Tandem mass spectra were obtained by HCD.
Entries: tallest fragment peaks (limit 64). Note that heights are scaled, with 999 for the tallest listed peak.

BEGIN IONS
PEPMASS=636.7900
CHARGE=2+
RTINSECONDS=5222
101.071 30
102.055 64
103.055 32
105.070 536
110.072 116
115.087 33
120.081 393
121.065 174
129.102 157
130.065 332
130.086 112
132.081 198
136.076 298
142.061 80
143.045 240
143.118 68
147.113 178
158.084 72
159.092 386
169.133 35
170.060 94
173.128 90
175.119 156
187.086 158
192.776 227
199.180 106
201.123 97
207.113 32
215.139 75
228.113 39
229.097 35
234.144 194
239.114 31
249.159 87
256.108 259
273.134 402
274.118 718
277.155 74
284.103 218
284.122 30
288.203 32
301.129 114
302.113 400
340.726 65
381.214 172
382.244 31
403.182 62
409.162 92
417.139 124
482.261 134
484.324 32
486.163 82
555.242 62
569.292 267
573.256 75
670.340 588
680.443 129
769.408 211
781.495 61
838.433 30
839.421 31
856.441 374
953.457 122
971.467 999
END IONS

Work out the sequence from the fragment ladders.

With a charge of 2+, the precursor at m/z 636.7900 amounts to 1271.565 Da as a neutral molecule.

The y-ion series, read from the C-terminus, with a start of 19.018 (water plus a proton):
y1 147.113: +128.095 = K
y2 234.144: +87.031 = S
y3 381.214: +147.070 = F
y4 482.261: +101.047 = T
y5 569.292: +87.031 = S
y6 670.340: +101.048 = T
y7 769.408: +99.068 = V
y8 856.441: +87.033 = S
y9 971.467: +115.026 = D
The gap from the last y ion to the whole peptide (MH+) is 301.11, which corresponds to perhaps D + W (order unknown)

b ladder from the N-terminus, baseline proton = 1.007:
b2 302.113: +301.106 = perhaps D + W (order unknown)
b3 417.139: +115.026 = D

The steps fix <301.106>DSVTSTFSK, where a mass stands for residues that they leave open.

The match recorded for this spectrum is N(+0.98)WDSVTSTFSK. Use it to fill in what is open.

301.106: N(+0.98)W, 301.106 by calculation
Calculated mass 1271.567 Da; observed 1271.565 Da.

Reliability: 0.99
Ions assigned: 120.081 immonium F | 129.102 y1-H2O | 130.086 y1-NH3 | 147.113 y1 | 159.092 immonium W | 173.128 int. VT-CO | 201.123 int. VT | 234.144 y2 | 274.118 a2 | 284.103 b2-H2O | 302.113 b2 | 381.214 y3 | 403.182 int. DSVT | 417.139 b3 | 482.261 y4 | 486.163 b4-H2O | 569.292 y5 | 670.340 y6 | 769.408 y7 | 838.433 y8-H2O | 839.421 y8-NH3 | 856.441 y8 | 953.457 y9-H2O | 971.467 y9